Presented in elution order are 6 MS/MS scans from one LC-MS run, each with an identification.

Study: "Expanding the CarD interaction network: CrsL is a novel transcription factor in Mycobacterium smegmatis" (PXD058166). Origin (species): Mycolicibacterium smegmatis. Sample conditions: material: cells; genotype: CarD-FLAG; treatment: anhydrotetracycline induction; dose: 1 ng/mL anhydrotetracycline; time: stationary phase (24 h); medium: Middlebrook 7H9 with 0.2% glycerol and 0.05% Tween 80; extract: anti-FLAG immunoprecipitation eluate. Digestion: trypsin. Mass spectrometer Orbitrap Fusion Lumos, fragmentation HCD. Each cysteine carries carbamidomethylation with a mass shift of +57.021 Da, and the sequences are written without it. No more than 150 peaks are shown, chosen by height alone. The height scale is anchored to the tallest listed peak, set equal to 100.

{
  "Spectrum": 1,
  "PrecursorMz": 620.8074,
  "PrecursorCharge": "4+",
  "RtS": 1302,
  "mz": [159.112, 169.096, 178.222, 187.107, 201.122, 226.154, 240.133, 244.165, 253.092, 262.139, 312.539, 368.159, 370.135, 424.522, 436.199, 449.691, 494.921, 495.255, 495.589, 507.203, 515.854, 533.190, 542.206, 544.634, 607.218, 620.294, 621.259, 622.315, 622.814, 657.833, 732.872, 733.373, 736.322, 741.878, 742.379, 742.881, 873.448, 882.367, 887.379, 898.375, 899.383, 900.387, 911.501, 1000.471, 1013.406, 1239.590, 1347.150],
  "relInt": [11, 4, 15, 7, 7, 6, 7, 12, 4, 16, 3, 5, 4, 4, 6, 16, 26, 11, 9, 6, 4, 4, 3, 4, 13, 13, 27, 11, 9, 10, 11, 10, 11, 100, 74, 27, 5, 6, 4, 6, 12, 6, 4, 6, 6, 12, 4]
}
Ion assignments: 244.165 y2, 657.833 y12++, 741.878 y14++, 494.921 y14+++, 187.107 b2, 736.322 b7, 899.383 b8, 226.154 y2-H2O, 732.872 y14-H2O++, 169.096 b2-H2O, 882.367 b8-NH3, 159.112 a2, 240.133 internal PAA, 495.255 y14+++ M+1, 495.589 y14+++ M+2, 733.373 y14-H2O++ M+1, 742.379 y14++ M+1, 742.881 y14++ M+2, 900.387 b8 M+1
Ranking:
* SVYTGNNYVPAAPESSDREAKPK (confidence 90%)

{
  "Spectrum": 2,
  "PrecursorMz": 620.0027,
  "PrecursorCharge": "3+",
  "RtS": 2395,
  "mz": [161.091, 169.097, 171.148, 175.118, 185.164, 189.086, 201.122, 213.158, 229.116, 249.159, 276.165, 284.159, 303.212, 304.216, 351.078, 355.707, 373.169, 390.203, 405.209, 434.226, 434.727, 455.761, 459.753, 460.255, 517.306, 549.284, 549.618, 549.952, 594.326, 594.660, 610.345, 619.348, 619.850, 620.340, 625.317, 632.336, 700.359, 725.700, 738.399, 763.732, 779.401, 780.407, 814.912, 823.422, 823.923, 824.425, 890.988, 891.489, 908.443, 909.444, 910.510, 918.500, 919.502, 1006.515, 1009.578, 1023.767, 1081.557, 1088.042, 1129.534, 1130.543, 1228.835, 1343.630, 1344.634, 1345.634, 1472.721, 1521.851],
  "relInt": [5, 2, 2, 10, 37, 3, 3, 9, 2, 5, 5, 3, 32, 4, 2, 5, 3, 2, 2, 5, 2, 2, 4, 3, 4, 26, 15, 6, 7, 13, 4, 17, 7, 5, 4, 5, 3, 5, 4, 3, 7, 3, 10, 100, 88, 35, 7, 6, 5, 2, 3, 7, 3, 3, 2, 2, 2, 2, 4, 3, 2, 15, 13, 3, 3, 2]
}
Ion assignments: 175.118 y1, 303.212 y2, 517.306 y4, 632.336 y5, 779.401 y6, 390.203 y6++, 908.443 y7, 823.422 y14++, 549.284 y14+++, 213.158 b2, 814.912 y14-NH3++, 185.164 a2, 625.317 internal PGRGAW, 304.216 y2 M+1, 549.618 y14+++ M+1, 549.952 y14+++ M+2, 780.407 y6 M+1, 823.923 y14++ M+1, 824.425 y14++ M+2, 909.444 y7 M+1
Ranking:
* VIPGRGAWLEFDVDKR (confidence 90%)

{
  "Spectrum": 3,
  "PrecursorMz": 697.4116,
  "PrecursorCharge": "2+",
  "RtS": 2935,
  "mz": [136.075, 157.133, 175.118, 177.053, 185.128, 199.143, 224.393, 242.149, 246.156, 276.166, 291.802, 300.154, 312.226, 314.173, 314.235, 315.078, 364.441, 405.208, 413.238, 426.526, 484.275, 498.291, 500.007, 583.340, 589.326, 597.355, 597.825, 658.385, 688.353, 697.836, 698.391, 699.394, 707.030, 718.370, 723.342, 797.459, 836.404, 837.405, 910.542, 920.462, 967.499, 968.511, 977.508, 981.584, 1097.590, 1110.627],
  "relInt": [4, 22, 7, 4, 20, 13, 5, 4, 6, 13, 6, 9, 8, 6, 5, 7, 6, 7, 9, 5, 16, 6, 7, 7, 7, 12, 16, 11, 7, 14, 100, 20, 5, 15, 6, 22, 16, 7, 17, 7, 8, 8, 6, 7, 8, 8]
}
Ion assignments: 175.118 y1, 797.459 y8, 910.542 y9, 981.584 y10, 1110.627 y11, 185.128 b2, 413.238 b4, 484.275 b5, 597.355 b6, 157.133 a2, 242.149 internal LAG, 300.154 internal VEA
Ranking:
* ALVEALVPGQLAGR (confidence 90%)

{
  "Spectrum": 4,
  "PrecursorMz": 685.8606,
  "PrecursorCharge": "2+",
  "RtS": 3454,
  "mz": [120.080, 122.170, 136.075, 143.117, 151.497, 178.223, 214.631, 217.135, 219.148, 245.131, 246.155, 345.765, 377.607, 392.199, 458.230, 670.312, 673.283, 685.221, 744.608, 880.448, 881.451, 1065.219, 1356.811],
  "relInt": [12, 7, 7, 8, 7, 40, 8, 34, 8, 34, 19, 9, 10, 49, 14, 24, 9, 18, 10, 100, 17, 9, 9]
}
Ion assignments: 246.155 y2, 458.230 y4, 670.312 y6, 880.448 y8, 245.131 b2, 392.199 b3, 217.135 a2, 120.080 F immonium, 881.451 y8 M+1
Ranking:
* MIFVPLPDPDAR (confidence 99%)

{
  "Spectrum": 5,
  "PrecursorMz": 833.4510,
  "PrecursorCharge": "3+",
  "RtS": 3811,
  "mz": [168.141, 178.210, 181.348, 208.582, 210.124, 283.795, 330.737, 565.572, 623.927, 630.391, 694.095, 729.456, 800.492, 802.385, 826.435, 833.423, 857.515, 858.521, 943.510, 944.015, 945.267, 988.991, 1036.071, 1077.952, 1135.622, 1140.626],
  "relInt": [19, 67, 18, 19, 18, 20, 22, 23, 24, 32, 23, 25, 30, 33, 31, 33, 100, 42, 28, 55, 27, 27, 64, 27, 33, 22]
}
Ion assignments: 630.391 y5, 729.456 y6, 800.492 y7, 857.515 y8, 943.510 y18++, 1135.622 y22++, 826.435 b8, 858.521 y8 M+1, 944.015 y18++ M+1
Ranking:
* EVAEALGRPQSFEGAVGAVLTQLR (confidence 90%)

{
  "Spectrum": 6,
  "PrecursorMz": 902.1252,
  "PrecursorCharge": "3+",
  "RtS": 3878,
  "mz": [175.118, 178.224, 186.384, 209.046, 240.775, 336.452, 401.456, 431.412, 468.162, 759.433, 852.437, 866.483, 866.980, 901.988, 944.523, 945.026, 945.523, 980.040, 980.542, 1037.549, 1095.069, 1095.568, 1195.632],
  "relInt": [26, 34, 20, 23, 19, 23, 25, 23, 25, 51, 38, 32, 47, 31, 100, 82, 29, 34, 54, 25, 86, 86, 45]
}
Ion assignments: 175.118 y1, 759.433 y14++, 866.483 y16++, 944.523 y18++, 980.040 y19++, 1037.549 y20++, 1095.069 y21++, 866.980 y16++ M+1, 945.026 y18++ M+1, 945.523 y18++ M+2, 980.542 y19++ M+1, 1095.568 y21++ M+1
Ranking:
* ADESLDDAGVVDGSLLTLVSVSRTER (confidence 90%)